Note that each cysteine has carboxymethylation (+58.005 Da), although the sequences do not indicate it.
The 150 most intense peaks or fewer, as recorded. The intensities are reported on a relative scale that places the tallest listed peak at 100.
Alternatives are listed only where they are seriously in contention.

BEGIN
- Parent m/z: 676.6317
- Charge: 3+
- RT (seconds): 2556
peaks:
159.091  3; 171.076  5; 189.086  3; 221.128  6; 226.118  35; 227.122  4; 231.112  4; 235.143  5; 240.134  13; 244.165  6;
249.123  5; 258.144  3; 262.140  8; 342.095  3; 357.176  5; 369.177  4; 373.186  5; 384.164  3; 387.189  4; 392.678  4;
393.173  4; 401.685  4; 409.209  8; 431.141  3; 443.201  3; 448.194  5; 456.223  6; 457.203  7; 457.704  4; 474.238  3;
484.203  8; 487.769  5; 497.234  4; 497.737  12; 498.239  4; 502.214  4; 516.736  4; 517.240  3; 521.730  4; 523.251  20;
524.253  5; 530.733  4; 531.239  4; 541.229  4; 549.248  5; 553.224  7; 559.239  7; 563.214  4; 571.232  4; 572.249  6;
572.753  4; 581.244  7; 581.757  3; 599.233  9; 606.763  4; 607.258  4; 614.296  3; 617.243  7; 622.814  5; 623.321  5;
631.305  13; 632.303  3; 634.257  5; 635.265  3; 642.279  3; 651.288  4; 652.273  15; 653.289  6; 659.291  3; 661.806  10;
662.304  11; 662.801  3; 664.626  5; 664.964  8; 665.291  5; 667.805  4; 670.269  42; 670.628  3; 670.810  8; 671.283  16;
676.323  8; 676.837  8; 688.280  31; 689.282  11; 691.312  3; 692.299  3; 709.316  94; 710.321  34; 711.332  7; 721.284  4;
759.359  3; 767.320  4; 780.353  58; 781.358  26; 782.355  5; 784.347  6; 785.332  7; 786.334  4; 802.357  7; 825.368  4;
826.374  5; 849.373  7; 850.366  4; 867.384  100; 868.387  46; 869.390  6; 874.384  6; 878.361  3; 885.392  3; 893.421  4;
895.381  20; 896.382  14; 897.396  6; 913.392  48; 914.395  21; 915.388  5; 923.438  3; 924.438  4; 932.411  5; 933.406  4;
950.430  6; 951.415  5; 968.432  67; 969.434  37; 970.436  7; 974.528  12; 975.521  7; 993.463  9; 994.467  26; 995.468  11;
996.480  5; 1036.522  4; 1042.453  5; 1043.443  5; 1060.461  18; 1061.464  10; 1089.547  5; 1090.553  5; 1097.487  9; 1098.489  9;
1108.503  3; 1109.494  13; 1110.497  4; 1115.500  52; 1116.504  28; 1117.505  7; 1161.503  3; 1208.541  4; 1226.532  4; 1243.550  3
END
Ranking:
  EKEDDAPQFTSAGENFDK | very strong
Modified residues: none | Molecular formula: C86H126N22O35 | Calculated monoisotopic mass: 2026.8756 Da | Matched intensity: 72% | Cleavages seen: 14 of 17 | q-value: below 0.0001 | Neutral mass: 2026.873 Da | Order not fixed by the main ion series: E1-K2, G13-E14, D17-K18
Annotated peaks:
867.384 y8
709.316 y6
968.432 y9
780.353 y7
1115.500 y10
913.392 b8
868.387 y8 13C
670.269 b6-H2O
969.434 y9 13C
226.118 PQ internal
710.321 y6 13C
688.280 b6
1116.504 y10 13C
781.358 y7 13C
914.395 b8 13C
895.381 b8-H2O
523.251 y4
1060.461 b9
896.382 b8-H2O 13C
240.134 b2-H2O
662.304 y12-H2O^2 13C
689.282 b6 13C
661.806 y12-H2O^2
1061.464 b9 13C
599.233 b5-H2O
1097.487 y10-H2O
1098.489 y10-H2O 13C
262.140 y2
484.203 b4-H2O
409.209 y3
670.810 y12^2
457.203 b8^2
617.243 b5
970.436 y9 13C2
785.332 b7
849.373 y8-H2O
1117.505 y10 13C2
572.249 b10-H2O^2
869.390 y8 13C2
221.128 FT-CO internal
950.430 y9-H2O
1042.453 b9-H2O
524.253 y4 13C
373.186 PQF internal
549.248 y10-H2O^2
171.076 TS-H2O internal
951.415 y9-NH3
249.123 FT internal
448.194 b8-H2O^2
782.355 y7 13C2
393.173 b7^2
767.320 b7-H2O
1226.532 y11-NH3
521.730 b9-H2O^2
572.753 b10-H2O^2 13C
457.704 b8^2 13C
231.112 FT-H2O internal
651.288 b12-H2O^2
387.189 b3
850.366 y8-NH3
531.239 b9^2 13C
786.334 b7 13C
502.214 b4
227.122 PQ internal 13C
530.733 b9^2
369.177 b3-H2O
691.312 y6-H2O
885.392 a8
431.141 EDDA internal
1161.503 b10
1243.550 y11
632.303 PQFTSA internal
662.801 y12-H2O^2 13C2
189.086 TS internal
258.144 b2
670.628 precursor-H2O^3
384.164 b7-H2O^2
474.238 PQFT internal

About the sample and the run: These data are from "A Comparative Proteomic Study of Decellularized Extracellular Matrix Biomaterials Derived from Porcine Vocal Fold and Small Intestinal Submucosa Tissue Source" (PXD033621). Sample organism: Sus scrofa. Sample conditions: material: vocal fold; treatment: native (not decellularized). The digesting enzyme was trypsin. The mass spectrometer was Orbitrap Fusion.